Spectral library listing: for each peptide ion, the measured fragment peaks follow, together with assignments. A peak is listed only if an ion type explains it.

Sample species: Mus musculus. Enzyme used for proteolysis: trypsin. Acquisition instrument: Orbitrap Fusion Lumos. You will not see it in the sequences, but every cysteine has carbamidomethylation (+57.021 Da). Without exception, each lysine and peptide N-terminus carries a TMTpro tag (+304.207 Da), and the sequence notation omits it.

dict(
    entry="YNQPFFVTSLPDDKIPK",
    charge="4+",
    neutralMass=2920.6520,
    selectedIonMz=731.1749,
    mz_array=np.array([710.382, 548.375, 710.939, 954.504, 582.324, 468.280, 451.322, 873.504, 760.419, 682.387, 547.383, 1101.575, 604.898, 661.453]),
    intensity_array=np.array([1000, 550, 350, 227, 211, 168, 168, 153, 122, 91, 87, 85, 69, 50]),
    assignment=["b3", "y2", "y7^2", "b5", "b2", "b1", "y1", "PDDKI internal", "PDDK internal", "a3", "y4^2", "b6", "y5^2", "y3"]
)
Confidence in the match: very high, 99%